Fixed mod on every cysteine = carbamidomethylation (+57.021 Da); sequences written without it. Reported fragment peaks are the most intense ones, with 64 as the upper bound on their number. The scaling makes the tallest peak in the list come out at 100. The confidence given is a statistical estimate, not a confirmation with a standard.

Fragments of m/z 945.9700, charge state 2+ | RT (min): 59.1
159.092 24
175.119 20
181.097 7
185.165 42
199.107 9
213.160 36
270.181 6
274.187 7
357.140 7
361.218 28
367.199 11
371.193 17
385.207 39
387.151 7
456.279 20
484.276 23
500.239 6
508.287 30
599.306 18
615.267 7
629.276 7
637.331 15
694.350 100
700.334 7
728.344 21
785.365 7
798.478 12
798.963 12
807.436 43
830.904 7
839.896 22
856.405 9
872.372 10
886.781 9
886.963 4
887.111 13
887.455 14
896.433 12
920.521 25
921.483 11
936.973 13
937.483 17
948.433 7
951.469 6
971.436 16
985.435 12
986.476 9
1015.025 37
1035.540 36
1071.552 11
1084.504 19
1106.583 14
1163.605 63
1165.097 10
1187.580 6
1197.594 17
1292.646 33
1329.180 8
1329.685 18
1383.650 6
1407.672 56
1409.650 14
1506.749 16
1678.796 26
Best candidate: VIGDVDEGADLLGEFSVR
Confidence: 0.99
Lower-ranked matches: none in contention
Modifications: none
Precursor error: -6.1 ppm
Bond coverage: 17 of 17
Protein match: C-Jun-amino-terminal kinase-interacting protein 3 (MAPK8IP3, Q9UPT6)
Protein positions: 393-410
Stretches of unproven order: none
Assigned peaks: 175.119 (y1); 185.165 (a2); 213.160 (b2); 270.181 (b3); 274.187 (y2); 361.218 (y3); 367.199 (b4-H2O); 385.207 (b4); 387.151 (int GDVD); 456.279 (a5); 484.276 (b5); 508.287 (y4); 599.306 (b6); 637.331 (y5); 694.350 (y6); 728.344 (b7); 785.365 (b8); 807.436 (y7); 830.904 (y16-H2O²⁺); 839.896 (y16²⁺); 856.405 (b9); 896.433 (y17²⁺); 920.521 (y8); 936.973 (parent-H2O²⁺); 971.436 (b10); 1035.540 (y9); 1084.504 (b11); 1106.583 (y10); 1163.605 (y11); 1197.594 (b12); 1292.646 (y12); 1383.650 (b14); 1407.672 (y13); 1506.749 (y14); 1678.796 (y16)

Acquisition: Sample from Homo sapiens. Fragmentation method: HCD.